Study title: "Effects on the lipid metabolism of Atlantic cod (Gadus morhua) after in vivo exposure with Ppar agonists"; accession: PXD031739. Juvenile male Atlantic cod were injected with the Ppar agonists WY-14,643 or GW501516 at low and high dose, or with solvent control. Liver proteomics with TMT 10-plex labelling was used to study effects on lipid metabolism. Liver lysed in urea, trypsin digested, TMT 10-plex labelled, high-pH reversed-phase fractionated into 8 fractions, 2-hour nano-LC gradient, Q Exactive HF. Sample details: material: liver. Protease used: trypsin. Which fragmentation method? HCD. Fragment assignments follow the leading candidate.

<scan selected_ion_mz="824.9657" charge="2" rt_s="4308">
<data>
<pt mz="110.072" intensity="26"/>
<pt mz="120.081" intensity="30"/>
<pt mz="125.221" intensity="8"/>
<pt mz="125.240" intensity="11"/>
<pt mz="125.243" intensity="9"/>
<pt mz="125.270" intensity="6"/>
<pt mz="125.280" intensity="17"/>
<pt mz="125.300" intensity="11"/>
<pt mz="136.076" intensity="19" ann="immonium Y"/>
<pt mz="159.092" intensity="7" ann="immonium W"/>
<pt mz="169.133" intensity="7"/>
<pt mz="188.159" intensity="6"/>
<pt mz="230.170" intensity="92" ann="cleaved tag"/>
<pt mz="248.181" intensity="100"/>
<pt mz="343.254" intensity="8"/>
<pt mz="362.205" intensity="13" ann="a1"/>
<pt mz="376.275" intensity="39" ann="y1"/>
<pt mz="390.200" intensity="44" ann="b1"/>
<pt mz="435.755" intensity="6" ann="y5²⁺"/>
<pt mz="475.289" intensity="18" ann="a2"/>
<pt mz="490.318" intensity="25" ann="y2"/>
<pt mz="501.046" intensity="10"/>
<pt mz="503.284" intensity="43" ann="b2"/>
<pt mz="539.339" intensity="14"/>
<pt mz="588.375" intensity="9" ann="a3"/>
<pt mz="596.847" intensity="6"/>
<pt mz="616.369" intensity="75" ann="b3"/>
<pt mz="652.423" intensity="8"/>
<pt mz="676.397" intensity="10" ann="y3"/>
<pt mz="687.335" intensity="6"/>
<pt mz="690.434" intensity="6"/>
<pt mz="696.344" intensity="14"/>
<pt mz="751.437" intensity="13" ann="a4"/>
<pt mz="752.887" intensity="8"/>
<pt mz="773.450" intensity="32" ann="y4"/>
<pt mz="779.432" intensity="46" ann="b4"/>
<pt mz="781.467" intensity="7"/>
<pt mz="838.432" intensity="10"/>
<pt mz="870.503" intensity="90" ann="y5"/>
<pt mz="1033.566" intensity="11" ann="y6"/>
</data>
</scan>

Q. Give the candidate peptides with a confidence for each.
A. (tmt)-C(cam)ILYPPWNK(tmt) (prob. 0.99)

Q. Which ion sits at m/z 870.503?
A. You are looking at y5 at m/z 870.503, which corresponds to the last 5 residues (PPWNK), charge 1+.

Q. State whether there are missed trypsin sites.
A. It has none.

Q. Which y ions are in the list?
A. y1, y2, y3, y4, y5 and y6.